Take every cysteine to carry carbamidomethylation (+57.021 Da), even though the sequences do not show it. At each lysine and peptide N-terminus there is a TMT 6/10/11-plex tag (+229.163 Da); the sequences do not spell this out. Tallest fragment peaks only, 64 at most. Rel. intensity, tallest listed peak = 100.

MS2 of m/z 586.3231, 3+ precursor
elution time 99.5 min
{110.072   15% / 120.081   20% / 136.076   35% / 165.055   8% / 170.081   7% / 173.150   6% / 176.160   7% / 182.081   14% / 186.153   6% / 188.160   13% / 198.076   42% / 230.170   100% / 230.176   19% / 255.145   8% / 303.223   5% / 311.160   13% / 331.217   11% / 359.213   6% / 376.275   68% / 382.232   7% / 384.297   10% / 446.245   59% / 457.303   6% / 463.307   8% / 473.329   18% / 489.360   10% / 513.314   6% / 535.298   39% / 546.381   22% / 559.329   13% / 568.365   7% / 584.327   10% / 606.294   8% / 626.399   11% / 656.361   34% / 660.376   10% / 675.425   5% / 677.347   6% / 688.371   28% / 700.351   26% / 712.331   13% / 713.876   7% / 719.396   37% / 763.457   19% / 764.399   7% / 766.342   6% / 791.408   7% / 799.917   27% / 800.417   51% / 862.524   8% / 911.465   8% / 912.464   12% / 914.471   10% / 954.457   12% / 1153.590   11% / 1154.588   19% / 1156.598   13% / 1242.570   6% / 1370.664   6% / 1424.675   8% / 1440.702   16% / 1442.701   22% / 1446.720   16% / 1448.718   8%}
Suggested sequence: TDLEMQIEGLK plus a sodium ion in place of a proton (+21.982 Da), site not determined (90%)
Measured neutral mass: 1755.947 Da
Peak annotations:
{110.072   15% n/a / 120.081   20% n/a / 136.076   35% n/a / 165.055   8% n/a / 170.081   7% n/a / 173.150   6% n/a / 176.160   7% n/a / 182.081   14% n/a / 186.153   6% n/a / 188.160   13% n/a / 198.076   42% n/a / 230.170   100% tag ion / 230.176   19% n/a / 255.145   8% n/a / 303.223   5% a1 / 311.160   13% n/a / 331.217   11% b1 / 359.213   6% n/a / 376.275   68% y1 / 382.232   7% n/a / 384.297   10% n/a / 446.245   59% b2 / 457.303   6% n/a / 463.307   8% n/a / 473.329   18% n/a / 489.360   10% y2 / 513.314   6% n/a / 535.298   39% y7^2 / 546.381   22% y3 / 559.329   13% b3 / 568.365   7% n/a / 584.327   10% n/a / 606.294   8% n/a / 626.399   11% n/a / 656.361   34% y9^2 / 660.376   10% a4 / 675.425   5% n/a / 677.347   6% n/a / 688.371   28% b4 / 700.351   26% n/a / 712.331   13% n/a / 713.876   7% y10^2 / 719.396   37% n/a / 763.457   19% n/a / 764.399   7% n/a / 766.342   6% n/a / 791.408   7% n/a / 799.917   27% n/a / 800.417   51% n/a / 862.524   8% n/a / 911.465   8% n/a / 912.464   12% n/a / 914.471   10% n/a / 954.457   12% n/a / 1153.590   11% n/a / 1154.588   19% n/a / 1156.598   13% n/a / 1242.570   6% n/a / 1370.664   6% n/a / 1424.675   8% n/a / 1440.702   16% n/a / 1442.701   22% n/a / 1446.720   16% n/a / 1448.718   8% n/a}

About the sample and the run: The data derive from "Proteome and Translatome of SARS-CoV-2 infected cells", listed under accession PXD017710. The material is from Homo sapiens. Digest: trypsin. MS2 spectra: HCD, acquired on Q Exactive HF.